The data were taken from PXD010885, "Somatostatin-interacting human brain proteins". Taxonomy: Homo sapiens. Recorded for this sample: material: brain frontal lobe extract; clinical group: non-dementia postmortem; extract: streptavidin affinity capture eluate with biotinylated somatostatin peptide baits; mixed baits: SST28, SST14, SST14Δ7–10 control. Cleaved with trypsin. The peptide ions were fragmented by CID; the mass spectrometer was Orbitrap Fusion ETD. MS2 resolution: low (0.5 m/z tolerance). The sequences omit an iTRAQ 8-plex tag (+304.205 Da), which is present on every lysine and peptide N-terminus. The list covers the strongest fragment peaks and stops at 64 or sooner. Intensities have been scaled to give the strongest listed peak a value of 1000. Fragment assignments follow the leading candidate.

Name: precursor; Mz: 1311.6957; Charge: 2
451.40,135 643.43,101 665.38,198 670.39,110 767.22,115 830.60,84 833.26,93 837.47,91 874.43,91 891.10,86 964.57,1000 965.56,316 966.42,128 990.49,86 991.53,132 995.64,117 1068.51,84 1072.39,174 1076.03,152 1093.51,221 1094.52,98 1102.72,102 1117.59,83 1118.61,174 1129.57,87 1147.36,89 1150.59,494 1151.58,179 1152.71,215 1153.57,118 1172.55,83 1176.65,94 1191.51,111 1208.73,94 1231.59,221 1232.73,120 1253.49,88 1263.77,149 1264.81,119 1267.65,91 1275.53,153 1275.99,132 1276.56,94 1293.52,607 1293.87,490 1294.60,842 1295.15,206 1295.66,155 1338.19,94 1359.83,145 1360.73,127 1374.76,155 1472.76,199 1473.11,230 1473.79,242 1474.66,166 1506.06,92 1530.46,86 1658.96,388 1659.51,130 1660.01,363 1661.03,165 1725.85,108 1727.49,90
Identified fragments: 451.40 = y1, 665.38 = y3, 964.57 = y6, 965.56 = y6 13C, 990.49 = b6, 1118.61 = b7, 1150.59 = y7, 1151.58 = y7 13C, 1231.59 = b8, 1232.73 = b8 13C, 1263.77 = y8, 1264.81 = y8 13C, 1359.83 = b9, 1360.73 = b9 13C, 1374.76 = y9-NH3, 1472.76 = b10, 1658.96 = b11
Best match: VELSEQQLQLWPSDVDK
Match probability: 0.90
Modified residues: only the fixed ones
Precursor error: -15.0 ppm
Share of listed intensity explained: 36%
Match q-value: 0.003
Source protein: 2',3'-cyclic-nucleotide 3'-phosphodiesterase (CNP, P09543)
Organism: Homo sapiens
Precursor neutral mass: 2621.377 Da